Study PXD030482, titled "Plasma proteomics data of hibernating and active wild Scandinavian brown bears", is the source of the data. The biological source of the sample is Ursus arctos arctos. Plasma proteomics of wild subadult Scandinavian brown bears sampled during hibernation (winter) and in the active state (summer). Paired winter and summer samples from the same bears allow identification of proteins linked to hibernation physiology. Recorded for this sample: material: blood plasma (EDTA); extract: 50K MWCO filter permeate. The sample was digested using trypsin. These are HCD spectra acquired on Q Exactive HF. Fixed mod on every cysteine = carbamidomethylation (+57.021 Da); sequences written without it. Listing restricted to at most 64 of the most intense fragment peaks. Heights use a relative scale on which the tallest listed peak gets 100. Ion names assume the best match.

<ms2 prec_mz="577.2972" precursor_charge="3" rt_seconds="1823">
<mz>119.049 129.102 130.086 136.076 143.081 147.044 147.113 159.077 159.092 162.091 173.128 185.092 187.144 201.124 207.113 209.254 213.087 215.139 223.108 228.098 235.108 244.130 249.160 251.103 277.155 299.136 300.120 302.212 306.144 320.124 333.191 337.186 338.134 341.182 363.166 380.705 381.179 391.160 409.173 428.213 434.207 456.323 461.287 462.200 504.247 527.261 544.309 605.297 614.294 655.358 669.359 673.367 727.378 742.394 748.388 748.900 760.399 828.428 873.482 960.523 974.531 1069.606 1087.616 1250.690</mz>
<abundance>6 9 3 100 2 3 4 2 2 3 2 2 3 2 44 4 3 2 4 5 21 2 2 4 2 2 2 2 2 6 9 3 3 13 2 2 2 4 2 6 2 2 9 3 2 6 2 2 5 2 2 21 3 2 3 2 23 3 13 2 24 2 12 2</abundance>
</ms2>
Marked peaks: -
Peptide candidates: unidentified
Precursor neutral mass: 1728.870 Da